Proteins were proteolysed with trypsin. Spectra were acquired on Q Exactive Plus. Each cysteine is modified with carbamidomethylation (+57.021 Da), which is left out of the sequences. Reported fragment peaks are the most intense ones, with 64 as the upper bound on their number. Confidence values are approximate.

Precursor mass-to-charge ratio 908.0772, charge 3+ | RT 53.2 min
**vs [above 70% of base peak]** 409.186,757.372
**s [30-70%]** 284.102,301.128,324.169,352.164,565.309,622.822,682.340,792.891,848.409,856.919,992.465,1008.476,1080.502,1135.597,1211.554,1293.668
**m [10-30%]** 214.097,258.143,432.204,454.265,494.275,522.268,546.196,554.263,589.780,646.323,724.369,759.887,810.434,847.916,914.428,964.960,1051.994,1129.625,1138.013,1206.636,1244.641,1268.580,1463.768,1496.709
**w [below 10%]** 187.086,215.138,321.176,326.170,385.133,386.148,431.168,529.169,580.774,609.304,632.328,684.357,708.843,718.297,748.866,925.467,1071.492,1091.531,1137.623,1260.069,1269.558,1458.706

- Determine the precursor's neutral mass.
  2721.210 Da, where the mass equals 3 times (m/z − 1.00728).

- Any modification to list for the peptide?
  No modification to report.

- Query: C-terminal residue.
  It is arginine (R).

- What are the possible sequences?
  WNFDGSSTDQAPGDDSEVILRPCR (very strong)

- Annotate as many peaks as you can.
  757.372 is y13^2+, 284.102 is b2-NH3, 1080.502 is y20^2+, 856.919 is y15^2+, 848.409 is y15-NH3^2+, 301.128 is b2, 792.891 is y14^2+, 1211.554 is y22^2+, 622.822 is y10^2+, 1008.476 is y18^2+, 565.309 is y9^2+, 1138.013 is y21^2+, 964.960 is y17^2+, 914.428 is y16^2+, 432.204 is y3, 1129.625 is y9, 1496.709 is y13-NH3, 1051.994 is y19^2+, 1268.580 is y23^2+, 546.196 is b4-NH3, 847.916 is y15-H2O^2+, 1244.641 is y10, 1071.492 is y20-H2O^2+, 385.133 is int(PGDD), 431.168 is b3-NH3, 684.357 is y5-NH3, 1260.069 is y23-NH3^2+, 748.866 is y13-NH3^2+, 708.843 is y12^2+

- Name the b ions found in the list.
  b2.

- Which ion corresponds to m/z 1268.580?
  mz=1268.580; ion=y23^2+; description=the last 23 residues (NFDGSSTDQAPGDDSEVILRPCR), charge 2+

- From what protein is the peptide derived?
  Glutamine synthetase (PTTT1_LOCUS15412, A0A8J9X178), residues 10 to 33.

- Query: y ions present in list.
  y3, y9, y10, y12, y13, y14, y15, y16, y17, y18, y19, y20, y21, y22 and y23.